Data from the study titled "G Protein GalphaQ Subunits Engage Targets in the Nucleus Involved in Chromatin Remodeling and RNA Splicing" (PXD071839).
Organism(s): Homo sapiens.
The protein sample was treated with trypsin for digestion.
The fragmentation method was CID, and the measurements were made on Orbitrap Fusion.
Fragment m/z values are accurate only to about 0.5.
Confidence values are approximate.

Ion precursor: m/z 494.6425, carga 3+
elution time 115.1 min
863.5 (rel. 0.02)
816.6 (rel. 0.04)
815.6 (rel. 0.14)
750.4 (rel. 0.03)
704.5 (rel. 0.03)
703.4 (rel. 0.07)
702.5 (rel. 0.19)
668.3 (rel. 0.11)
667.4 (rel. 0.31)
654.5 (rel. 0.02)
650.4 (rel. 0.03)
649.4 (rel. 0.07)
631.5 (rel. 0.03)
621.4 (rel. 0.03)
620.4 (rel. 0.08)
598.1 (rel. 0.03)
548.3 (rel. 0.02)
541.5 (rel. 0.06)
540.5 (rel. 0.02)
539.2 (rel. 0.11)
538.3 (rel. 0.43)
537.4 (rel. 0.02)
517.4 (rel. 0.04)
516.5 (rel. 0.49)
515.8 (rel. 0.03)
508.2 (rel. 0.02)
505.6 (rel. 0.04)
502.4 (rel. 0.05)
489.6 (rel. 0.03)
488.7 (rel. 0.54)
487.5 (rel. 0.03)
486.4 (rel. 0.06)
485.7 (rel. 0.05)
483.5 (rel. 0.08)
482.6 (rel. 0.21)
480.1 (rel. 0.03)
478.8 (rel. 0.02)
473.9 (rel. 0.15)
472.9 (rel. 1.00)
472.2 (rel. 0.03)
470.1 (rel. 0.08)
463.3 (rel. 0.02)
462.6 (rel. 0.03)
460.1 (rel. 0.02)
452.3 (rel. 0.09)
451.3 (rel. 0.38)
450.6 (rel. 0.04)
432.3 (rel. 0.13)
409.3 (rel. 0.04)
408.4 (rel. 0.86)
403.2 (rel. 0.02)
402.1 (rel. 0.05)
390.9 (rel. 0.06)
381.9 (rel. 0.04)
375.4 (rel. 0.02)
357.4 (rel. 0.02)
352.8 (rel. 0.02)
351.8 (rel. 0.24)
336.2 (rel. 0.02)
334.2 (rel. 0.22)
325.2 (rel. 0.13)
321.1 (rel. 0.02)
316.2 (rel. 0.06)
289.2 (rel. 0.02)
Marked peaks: 334.2 [y3^2] | 351.8 [b4^2] | 390.9 [y4^2] | 408.4 [b5^2] | 451.3 [y1] | 452.3 [y1 iso1] | 472.9 [b6^2] | 488.7 [p-H2O^3] | 516.5 [b7^2] | 538.3 [y2] | 539.2 [y2 iso1] | 631.5 [b3] | 649.4 [y3-H2O] | 667.4 [y3] | 668.3 [y3 iso1] | 702.5 [b4] | 703.4 [b4 iso1] | 815.6 [b5] | 816.6 [b5 iso1]
Top hit: (tmtpro)-LVNAIESK(tmtpro) (confidence 99%)
PTMs: a TMTpro tag on the N-terminus and a TMTpro tag on K8; Formula: C54[13C]14H118N12[15N]4O19; Share of listed intensity explained: 73%; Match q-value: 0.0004; Measured neutral mass: 1480.906 Da